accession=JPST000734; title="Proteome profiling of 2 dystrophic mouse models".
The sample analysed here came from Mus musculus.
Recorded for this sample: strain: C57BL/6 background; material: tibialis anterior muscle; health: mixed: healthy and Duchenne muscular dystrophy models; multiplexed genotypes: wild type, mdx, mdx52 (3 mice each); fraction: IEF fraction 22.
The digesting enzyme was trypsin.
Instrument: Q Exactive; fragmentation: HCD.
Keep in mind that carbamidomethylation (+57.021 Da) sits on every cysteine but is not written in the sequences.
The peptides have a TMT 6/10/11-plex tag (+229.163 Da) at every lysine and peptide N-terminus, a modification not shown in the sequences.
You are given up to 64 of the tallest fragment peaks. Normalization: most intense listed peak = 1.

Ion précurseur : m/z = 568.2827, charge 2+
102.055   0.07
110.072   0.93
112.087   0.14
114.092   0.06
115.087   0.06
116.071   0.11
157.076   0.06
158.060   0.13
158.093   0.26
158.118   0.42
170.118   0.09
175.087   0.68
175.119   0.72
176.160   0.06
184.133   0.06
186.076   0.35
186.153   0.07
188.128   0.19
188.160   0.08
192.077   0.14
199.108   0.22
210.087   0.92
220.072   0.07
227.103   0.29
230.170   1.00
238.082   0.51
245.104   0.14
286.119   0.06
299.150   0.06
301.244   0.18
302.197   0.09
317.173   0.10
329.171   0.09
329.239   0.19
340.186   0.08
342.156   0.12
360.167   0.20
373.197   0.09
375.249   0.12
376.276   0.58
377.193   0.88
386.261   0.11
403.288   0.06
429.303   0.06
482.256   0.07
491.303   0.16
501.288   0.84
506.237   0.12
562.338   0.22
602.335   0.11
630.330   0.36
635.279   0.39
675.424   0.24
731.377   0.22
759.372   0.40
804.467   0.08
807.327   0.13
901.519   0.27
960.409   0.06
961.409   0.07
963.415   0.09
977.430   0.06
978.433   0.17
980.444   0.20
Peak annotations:
ion	m/z
y1 +R	175.119
y2 +W(ox)	377.193
y3 +E	506.237
y4 +E	635.279
y6 +GD	807.327
b1 +V	329.239
b2 +G	386.261
b3 +D	501.288
b4 +E	630.330
b5 +E	759.372
y1-17	158.093
y2-17	360.167
a1	301.244
a4	602.335
a5	731.377
immonium E	102.055
immonium R-17	112.087
intact tag	230.170
Best hit: VGDEEW(ox)R
Est. probability: 90%
Not ruled out: none close
Modifications: oxidation on W6 | Precursor error: +0.0 ppm | Explained intensity: 42% | Bonds covered: 6 of 6 | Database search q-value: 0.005 | Order taken from the database: none